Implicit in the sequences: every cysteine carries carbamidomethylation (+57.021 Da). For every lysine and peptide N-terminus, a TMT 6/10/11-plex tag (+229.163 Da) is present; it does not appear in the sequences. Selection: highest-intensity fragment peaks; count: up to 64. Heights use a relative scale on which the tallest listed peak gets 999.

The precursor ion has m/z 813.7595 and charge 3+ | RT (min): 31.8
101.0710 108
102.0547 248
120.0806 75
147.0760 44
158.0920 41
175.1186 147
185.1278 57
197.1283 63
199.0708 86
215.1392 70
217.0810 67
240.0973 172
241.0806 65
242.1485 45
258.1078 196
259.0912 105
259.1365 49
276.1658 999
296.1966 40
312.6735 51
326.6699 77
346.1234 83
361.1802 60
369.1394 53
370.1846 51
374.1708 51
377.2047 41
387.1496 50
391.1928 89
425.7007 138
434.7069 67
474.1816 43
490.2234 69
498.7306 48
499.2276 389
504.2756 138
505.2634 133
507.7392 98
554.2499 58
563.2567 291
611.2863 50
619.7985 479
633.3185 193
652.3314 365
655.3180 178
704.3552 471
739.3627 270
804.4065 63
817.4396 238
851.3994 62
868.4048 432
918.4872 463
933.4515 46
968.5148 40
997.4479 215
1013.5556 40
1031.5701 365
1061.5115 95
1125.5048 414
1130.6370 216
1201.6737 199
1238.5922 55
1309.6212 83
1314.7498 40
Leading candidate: M[+15.9949]QFSEEQLAVLTLAELDTR (very strong, 99%)
Mods: oxidation on M1
Calculated monoisotopic mass: 2438.2566 Da
Mass error: +0.0 ppm
Observed mass: 2438.257 Da
Peaks accounted for:
101.0710 108 imm Q
102.0547 248 imm E
120.0806 75 imm F
147.0760 44 none
158.0920 41 y1-NH3
175.1186 147 y1
185.1278 57 int(LA)
197.1283 63 int(LT-H2O)
199.0708 86 int(SE-H2O)
215.1392 70 int(LT)
217.0810 67 int(SE)
240.0973 172 int(EQ-H2O)
241.0806 65 int(EE-H2O)
242.1485 45 int(QL)
258.1078 196 int(EQ)
259.0912 105 int(EE)
259.1365 49 y2-NH3
276.1658 999 y2
296.1966 40 none
312.6735 51 none
326.6699 77 none
346.1234 83 int(SEE)
361.1802 60 none
369.1394 53 int(EEQ-H2O)
370.1846 51 none
374.1708 51 none
377.2047 41 b1
387.1496 50 int(EEQ)
391.1928 89 y3
425.7007 138 none
434.7069 67 none
474.1816 43 int(SEEQ)
490.2234 69 none
498.7306 48 none
499.2276 389 none
504.2756 138 y4
505.2634 133 b2
507.7392 98 none
554.2499 58 none
563.2567 291 none
611.2863 50 none
619.7985 479 none
633.3185 193 y5
652.3314 365 b3
655.3180 178 none
704.3552 471 y6
739.3627 270 b4
804.4065 63 b5-CH4SO
817.4396 238 y7
851.3994 62 none
868.4048 432 b5
918.4872 463 y8
933.4515 46 b6-CH4SO
968.5148 40 none
997.4479 215 b6
1013.5556 40 y9-H2O
1031.5701 365 y9
1061.5115 95 b7-CH4SO
1125.5048 414 b7
1130.6370 216 y10
1201.6737 199 y11
1238.5922 55 b8
1309.6212 83 b9
1314.7498 40 y12

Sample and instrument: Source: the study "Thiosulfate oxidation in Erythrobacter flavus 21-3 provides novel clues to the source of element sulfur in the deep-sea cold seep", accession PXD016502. In terms of species, the sample is from Qipengyuania flava. Recorded for this sample: strain: 21-3; genome: CP032228; material: cells; genotype: wild type; medium: 2216E marine broth in artificial seawater. For digestion, trypsin was used. MS2 spectra: HCD, acquired on Q Exactive Plus.